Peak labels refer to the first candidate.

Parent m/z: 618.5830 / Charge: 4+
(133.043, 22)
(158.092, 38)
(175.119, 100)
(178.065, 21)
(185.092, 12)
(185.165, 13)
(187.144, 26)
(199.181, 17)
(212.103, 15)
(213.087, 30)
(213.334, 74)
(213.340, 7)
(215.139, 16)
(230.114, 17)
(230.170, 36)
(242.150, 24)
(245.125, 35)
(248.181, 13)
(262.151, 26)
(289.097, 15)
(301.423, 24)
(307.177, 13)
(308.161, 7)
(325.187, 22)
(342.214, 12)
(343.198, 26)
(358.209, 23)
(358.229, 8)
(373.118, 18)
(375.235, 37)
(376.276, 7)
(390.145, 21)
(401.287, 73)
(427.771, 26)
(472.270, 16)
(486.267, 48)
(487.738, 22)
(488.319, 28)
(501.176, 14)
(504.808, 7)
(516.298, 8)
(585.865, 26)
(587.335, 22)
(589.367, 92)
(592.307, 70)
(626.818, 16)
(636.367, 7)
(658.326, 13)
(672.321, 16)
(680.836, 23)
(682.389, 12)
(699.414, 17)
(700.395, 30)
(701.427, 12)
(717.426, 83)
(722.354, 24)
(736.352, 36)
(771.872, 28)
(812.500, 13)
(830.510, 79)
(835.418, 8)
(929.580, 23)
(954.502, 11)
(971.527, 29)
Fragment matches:
  133.043 imm(C(cam))
  158.092 y1-NH3
  175.119 y1
  185.092 internal-PD-CO
  187.144 internal-TL-CO
  212.103 internal-QT-H2O
  213.087 internal-PD
  215.139 internal-TL
  230.114 internal-QT
  230.170 whole tag
  242.150 internal-LQ
  245.125 y2-NH3
  262.151 y2
  289.097 internal-C(+57.02)Q
  325.187 internal-LQT-H2O
  343.198 internal-LQT
  358.209 y3-NH3
  373.118 internal-PDC(+57.02)
  375.235 y3
  486.267 b6²⁺
  488.319 y4
  501.176 internal-PDC(+57.02)Q
  589.367 y5
  592.307 b8²⁺
  636.367 b3
  672.321 b9²⁺
  699.414 y6-H2O
  700.395 y6-NH3
  717.426 y6
  736.352 b10²⁺
  771.872 b11²⁺
  812.500 y7-H2O
  830.510 y7
  929.580 y8
  954.502 b6-NH3
  971.527 b6
Putative IDs:
#1 (+229.16)-SYRPTHPDC(+57.02)QAVLQTLLSR - near certain
PTMs: a TMT 6/10/11-plex tag on the N-terminus and carbamidomethylation on C9
Molecular formula: C104[13C]4H176N31[15N]O32S
Calculated monoisotopic mass: 2470.2954 Da
Intensity explained: 68%
Cleavages seen: 13 of 18
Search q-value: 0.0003
Protein match: Trinucleotide repeat-containing gene 6B protein (Tnrc6b, Q8BKI2)
Organism: Mus musculus
Neutral mass: 2470.303 Da

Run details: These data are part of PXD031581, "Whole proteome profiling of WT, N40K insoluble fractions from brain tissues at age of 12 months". Taxon: Mus musculus. Sample details: run type: fraction series; material: hippocampus; time: 12 months of age; extract: RIPA-insoluble fraction (8 M urea, 2% SDS); tmt mix: wild type and N40K transgenic; fraction: 15. Proteins were digested with trypsin. Fragment spectra were generated by HCD and measured on Q Exactive HF.